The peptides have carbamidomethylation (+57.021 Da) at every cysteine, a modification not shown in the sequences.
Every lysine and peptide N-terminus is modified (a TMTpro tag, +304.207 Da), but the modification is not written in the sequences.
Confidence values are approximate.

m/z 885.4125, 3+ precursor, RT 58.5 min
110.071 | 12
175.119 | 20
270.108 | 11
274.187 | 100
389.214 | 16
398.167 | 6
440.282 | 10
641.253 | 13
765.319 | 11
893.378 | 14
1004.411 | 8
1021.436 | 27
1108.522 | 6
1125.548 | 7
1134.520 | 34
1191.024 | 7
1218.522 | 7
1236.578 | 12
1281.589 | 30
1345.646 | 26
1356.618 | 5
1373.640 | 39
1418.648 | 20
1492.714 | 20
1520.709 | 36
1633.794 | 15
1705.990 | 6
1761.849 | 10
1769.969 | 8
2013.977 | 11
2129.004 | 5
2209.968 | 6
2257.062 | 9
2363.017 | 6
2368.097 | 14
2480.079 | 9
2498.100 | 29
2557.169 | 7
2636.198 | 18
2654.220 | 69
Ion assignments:
175.119	y1
274.187	y2
389.214	y3
765.319	y6
893.378	y7
1021.436	y8
1134.520	y9
1281.589	y10
1418.648	y11
1108.522	b8
1236.578	b9
1373.640	b10
1520.709	b11
1633.794	b12
1761.849	b13
1191.024	b18²⁺
1004.411	y8-NH3
1356.618	b10-NH3
2363.017	b18-H2O
1345.646	a10
1492.714	a11
2654.220	prec
110.071	H immonium
Call: PGDQGADYQHFIQQCTDDVR (confidence 99%)
Precursor mass error: +0.2 ppm
Bonds covered: 10 of 19
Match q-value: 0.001
Protein match: Coactosin-like protein (Cotl1, B0BNA5)
Species: Rattus norvegicus
Specificity: one end was not made by the enzyme
Stretches of unproven order: P1-Y8, C15-D17

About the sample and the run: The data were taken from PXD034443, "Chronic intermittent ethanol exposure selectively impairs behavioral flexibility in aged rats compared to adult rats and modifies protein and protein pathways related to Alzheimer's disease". The sample was prepared from Rattus norvegicus. Recorded for this sample: material: hippocampus; time: young adult (8 weeks old at start); tmt mix: ethanol gavage and water gavage rats; fraction: 23. The peptides result from digestion with trypsin. Data acquired on Q Exactive HF.